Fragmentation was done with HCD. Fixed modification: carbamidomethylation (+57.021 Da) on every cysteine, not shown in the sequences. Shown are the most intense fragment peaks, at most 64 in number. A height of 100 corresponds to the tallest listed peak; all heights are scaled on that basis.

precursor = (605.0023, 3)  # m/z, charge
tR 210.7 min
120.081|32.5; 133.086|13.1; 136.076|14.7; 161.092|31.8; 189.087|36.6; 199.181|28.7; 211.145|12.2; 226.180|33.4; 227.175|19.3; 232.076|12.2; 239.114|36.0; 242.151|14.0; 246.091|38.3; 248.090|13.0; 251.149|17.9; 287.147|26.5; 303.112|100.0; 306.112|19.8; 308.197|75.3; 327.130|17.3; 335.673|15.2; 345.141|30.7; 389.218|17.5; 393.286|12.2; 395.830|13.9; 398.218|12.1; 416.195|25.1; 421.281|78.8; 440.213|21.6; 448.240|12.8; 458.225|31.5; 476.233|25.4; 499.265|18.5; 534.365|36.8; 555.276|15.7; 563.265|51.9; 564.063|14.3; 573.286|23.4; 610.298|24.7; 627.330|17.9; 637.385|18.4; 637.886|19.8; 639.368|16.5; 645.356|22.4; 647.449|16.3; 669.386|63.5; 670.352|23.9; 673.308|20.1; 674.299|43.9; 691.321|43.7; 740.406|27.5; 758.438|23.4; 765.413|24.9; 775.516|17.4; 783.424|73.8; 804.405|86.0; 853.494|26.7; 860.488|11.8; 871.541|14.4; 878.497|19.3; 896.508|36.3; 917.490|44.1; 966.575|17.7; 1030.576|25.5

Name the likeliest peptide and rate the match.
TSSSIPPIILLQFLHM(ox) (99%)

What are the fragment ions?
120.081: imm F
161.092: a2
189.087: b2
199.181: int. II-CO
211.145: int. IP
227.175: int. II
239.114: y2-CH4SO
242.151: int. LQ
251.149: int. LH
303.112: y2
308.197: int. IPP
345.141: b4-H2O
389.218: int. LQF
398.218: int. FLH
416.195: y3
421.281: int. IPPI
448.240: a5
458.225: b5-H2O
476.233: b5
499.265: y4-CH4SO
534.365: int. PPIIL
555.276: b6-H2O
563.265: y4
573.286: b6
637.385: y11-CH4SO²⁺
637.886: y11-CH4SO²⁺ 13C
647.449: int. PPIILL
669.386: y11²⁺
674.299: y5-NH3
691.321: y5
740.406: y6-CH4SO
765.413: b8-H2O
783.424: b8
804.405: y6
853.494: y7-CH4SO
878.497: b9-H2O
896.508: b9
917.490: y7
966.575: y8-CH4SO
1030.576: y8

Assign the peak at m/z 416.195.
m/z 416.195 is due to y3, that is, the last 3 residues (LHM), charge 1+.